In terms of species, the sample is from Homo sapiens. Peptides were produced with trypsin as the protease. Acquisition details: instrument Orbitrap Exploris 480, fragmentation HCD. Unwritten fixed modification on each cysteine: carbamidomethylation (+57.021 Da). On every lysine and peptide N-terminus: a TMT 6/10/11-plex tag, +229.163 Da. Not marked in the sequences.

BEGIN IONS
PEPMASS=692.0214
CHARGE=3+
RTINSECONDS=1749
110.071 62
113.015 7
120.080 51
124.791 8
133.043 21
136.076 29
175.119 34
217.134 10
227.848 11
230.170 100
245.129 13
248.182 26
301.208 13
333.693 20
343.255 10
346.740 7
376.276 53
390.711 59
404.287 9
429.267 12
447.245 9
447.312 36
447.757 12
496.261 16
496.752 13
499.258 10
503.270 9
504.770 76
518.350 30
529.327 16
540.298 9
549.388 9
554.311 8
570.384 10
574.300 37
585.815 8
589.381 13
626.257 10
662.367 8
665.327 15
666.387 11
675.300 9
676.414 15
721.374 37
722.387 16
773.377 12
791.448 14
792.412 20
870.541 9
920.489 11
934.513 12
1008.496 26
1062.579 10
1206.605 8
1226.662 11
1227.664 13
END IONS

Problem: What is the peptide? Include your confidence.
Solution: GSEAFATDFQDSAAAK
P(correct): 99%

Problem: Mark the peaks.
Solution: {"376.276": "y1", "447.312": "y2", "518.350": "y3", "589.381": "y4", "676.414": "y5", "791.448": "y6", "503.270": "b3", "574.300": "b4", "721.374": "b5", "792.412": "b6", "1008.496": "b8", "120.080": "immonium F", "230.170": "whole tag"}